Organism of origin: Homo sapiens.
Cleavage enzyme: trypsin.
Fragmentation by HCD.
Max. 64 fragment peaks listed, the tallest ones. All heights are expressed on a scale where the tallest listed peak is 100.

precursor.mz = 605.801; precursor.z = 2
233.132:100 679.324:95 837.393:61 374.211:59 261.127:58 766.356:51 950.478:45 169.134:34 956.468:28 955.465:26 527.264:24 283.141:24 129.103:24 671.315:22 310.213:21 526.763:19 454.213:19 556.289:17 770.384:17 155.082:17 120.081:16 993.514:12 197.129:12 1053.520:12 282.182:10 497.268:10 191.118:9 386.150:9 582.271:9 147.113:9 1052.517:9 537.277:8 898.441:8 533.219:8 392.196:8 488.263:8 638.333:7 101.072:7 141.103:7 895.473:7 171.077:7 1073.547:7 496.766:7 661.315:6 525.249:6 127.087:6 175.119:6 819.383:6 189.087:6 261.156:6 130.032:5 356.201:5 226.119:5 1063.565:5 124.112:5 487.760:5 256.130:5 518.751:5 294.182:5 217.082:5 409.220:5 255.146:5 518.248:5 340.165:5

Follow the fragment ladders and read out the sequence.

Converting the precursor at m/z 605.801 (2+) to neutral mass gives 1209.587 Da.

Reading from the C-terminal end, the y series starts at water plus a proton (19.018):
y1 147.113: +128.095 = K
y2 294.182: +147.069 = F
y3 454.213: +160.031 = C(+57.02)
y4 525.249: +71.036 = A
y5 582.271: +57.022 = G
y6 679.324: +97.053 = P
y7 766.356: +87.032 = S
y8 837.393: +71.037 = A
y9 950.478: +113.085 = L/I
y10 1063.565: +113.087 = L/I
Going from the last y ion to the whole peptide (MH+): 147.03 = M(+15.99)

The b-ion series, read from the N-terminus, with a start of 1.007 (one proton):
b2 261.127: +260.120 = a gap, perhaps L/I + M(+15.99), or P + Y
b3 374.211: +113.084 = L/I

Result: M[+15.9949]LLASPGAC[+57.0215]FK, 1209.589 Da (calculated). The steps do not tell L from I, so the letters chosen there are not shown by the ladders.

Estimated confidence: 99%
Interpreted peaks: 233.132 a2, 679.324 y6, 837.393 y8, 374.211 b3, 261.127 b2, 766.356 y7, 950.478 y9, 129.103 y1-18, 310.213 b3-64, 454.213 y3, 155.082 internal-PG, 120.081 imm F, 197.129 b2-64, 386.150 internal-PGAC[+57.0215], 582.271 y5, 147.113 y1, 533.219 internal-PGAC[+57.0215]F, 525.249 y4, 127.087 internal-PG-28, 819.383 y8-18, 356.201 b3-18, 226.119 internal-PGA, 1063.565 y10, 256.130 internal-ASP, 294.182 y2, 340.165 y6(2+)